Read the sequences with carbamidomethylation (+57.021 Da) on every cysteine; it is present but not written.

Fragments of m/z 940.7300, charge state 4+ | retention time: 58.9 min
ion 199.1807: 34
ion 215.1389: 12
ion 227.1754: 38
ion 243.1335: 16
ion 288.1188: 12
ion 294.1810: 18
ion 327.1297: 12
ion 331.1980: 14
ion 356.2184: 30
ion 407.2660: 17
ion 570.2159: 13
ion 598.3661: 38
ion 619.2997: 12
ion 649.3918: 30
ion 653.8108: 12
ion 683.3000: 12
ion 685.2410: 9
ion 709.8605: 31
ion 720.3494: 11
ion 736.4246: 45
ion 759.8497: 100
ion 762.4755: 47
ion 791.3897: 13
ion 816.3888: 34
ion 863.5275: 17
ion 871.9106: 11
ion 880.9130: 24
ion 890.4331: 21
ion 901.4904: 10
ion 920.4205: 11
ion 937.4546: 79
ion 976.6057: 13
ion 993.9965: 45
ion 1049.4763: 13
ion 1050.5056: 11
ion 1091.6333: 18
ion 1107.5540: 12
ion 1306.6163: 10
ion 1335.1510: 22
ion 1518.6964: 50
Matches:
1. LLEPPVLTLDPNDENLILEIPDEKEEATSNSPSK: 0.99
Mods: none
Formula: C164H267N39O61
Monoisotopic mass: 3758.8990 Da
Matched intensity: 83%
Protein: Transcription initiation factor TFIID subunit 1 (TAF1, P21675)
Species: Homo sapiens
Assigned peaks: 199.1807: a2; 215.1389: int. LT; 227.1754: b2; 243.1335: int. LE; 294.1810: int. PPV; 327.1297: int. DPN; 331.1980: y3; 356.2184: b3; 407.2660: int. PPVL; 570.2159: int. PNDEN; 619.2997: y6; 649.3918: b6; 653.8108: y12^2; 683.3000: int. PNDENL; 720.3494: y7; 759.8497: y14^2; 762.4755: b7; 791.3897: y8; 816.3888: y15^2; 863.5275: b8; 871.9106: y16-H2O^2; 880.9130: y16^2; 890.4331: y24^3; 937.4546: y17^2; 976.6057: b9; 993.9965: y18^2; 1049.4763: y10; 1091.6333: b10; 1107.5540: y20^2; 1306.6163: y12; 1335.1510: y24^2; 1518.6964: y14

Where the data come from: Organism: Homo sapiens. The proteins had been digested by trypsin. Acquired with HCD fragmentation.